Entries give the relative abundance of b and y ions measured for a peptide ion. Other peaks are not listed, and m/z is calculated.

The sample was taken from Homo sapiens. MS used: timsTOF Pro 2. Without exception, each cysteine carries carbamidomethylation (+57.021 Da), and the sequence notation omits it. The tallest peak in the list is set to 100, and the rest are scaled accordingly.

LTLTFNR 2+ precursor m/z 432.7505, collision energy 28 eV
289.162	21	y2
429.271	28	b4
436.230	83	y3
537.278	21	y4
650.362	100	y5
751.410	35	y6

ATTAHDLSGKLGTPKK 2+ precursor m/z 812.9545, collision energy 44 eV
274.140	100	b3
597.263	53	b6
710.347	71	b7
771.509	44	y7
828.530	97	y8
915.562	51	y9
1028.646	46	y10
1143.673	35	y11

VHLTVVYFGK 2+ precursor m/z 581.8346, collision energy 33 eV
351.203	100	y3
514.266	42	y4
613.334	60	y5
812.466	37	b7
813.451	63	y7
926.535	24	y8
1063.594	38	y9

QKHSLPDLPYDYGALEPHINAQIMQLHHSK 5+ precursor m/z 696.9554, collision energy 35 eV
371.204	46	y3
497.269	100	y8(2+)
508.263	62	y4
596.816	46	y10(2+)
621.347	35	y5
691.389	50	b6
749.405	62	y6
778.909	48	y13(2+)
827.436	66	y14(2+)
880.446	34	y7
891.957	98	y15(2+)
948.499	63	y16(2+)
993.530	73	y8
1012.528	45	y18(2+)
1094.060	81	y19(2+)
1121.588	38	y9
1151.573	67	y20(2+)
1281.632	73	y22(2+)
1306.668	20	y11

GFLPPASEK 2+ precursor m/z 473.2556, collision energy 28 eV
276.155	28	y2
363.187	25	y3
434.225	21	y4
531.277	80	y5
628.330	100	y6
741.414	14	y7

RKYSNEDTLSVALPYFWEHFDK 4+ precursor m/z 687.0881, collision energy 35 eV
448.267	56	b3
497.733	70	b8(2+)
535.299	100	b4
546.267	49	y4
586.264	57	y8(2+)
634.790	76	y9(2+)
649.342	42	b5
691.332	76	y10(2+)
726.851	99	y11(2+)
778.384	16	b6
861.389	96	y6
893.411	49	b7
994.459	51	b8
1008.457	40	y7
1107.543	76	b9
1268.573	61	y9
1364.680	50	b12
1381.658	53	y10
1638.795	41	y13

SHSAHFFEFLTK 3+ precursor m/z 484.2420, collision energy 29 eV
248.160	41	y2
312.130	40	b3
383.167	62	b4
472.206	100	b8(2+)
508.313	99	y4
520.226	63	b5
545.741	56	b9(2+)
613.814	54	y10(2+)
637.356	81	y5
667.295	72	b6
682.343	20	y11(2+)
784.424	89	y6
814.363	48	b7
931.492	37	y7
943.406	24	b8
1090.474	15	b9

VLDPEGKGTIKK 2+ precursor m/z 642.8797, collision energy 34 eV
328.187	79	b3
546.361	65	y5
674.456	50	y6
731.477	75	y7
860.520	73	y8
957.573	100	y9
1010.552	25	b10
1072.600	85	y10
1138.647	53	b11
1185.684	10	y11

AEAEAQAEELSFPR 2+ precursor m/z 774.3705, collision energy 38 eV
272.172	51	y2
401.167	81	b4
419.240	16	y3
472.204	68	b5
506.272	43	y4
600.262	63	b6
619.356	50	y5
671.299	44	b7
748.399	36	y6
800.342	52	b8
877.441	52	y7
929.385	52	b9
948.479	7	y8
1042.469	100	b10
1076.537	60	y9
1147.574	75	y10
1276.617	57	y11

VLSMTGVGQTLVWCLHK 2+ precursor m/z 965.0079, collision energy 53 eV
213.160	57	b2
284.172	25	y2
300.192	24	b3
397.256	15	y3
431.232	33	b4
532.280	38	b5
557.286	35	y4
589.301	30	b6
688.370	40	b7
743.366	100	y5
745.391	29	b8
842.434	85	y6
873.450	18	b9
955.518	36	y7
974.498	18	b10
1056.566	41	y8
1087.582	42	b11
1184.625	12	y9
1186.650	23	b12
1241.646	60	y10
1340.714	38	y11
1372.729	22	b13
1397.736	32	y12
1498.783	62	y13

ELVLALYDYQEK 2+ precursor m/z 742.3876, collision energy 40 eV
243.134	42	b2
342.202	63	b3
404.214	58	y3
455.286	46	b4
526.324	30	b5
567.277	35	y4
639.408	72	b6
682.304	100	y5
845.368	44	y6
958.452	74	y7
1029.489	77	y8
1142.573	49	y9
1241.641	30	y10

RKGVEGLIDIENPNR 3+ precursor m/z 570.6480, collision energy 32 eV
314.182	88	b6(2+)
386.215	36	y3
441.293	80	b4
500.258	42	y4
570.336	94	b5
570.804	86	y10(2+)
627.357	100	b6
629.300	69	y5
740.441	92	b7
742.384	38	y6
853.525	38	b8
857.411	68	y7
968.552	76	b9
970.495	66	y8
1140.601	22	y10

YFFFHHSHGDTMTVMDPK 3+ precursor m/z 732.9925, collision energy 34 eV
458.207	45	b3
580.757	18	b9(2+)
690.349	43	y6
796.851	65	y14(2+)
821.390	43	y7
854.372	65	b14(2+)
943.919	65	y16(2+)
966.426	37	b7
977.406	100	b16(2+)
1094.486	40	y10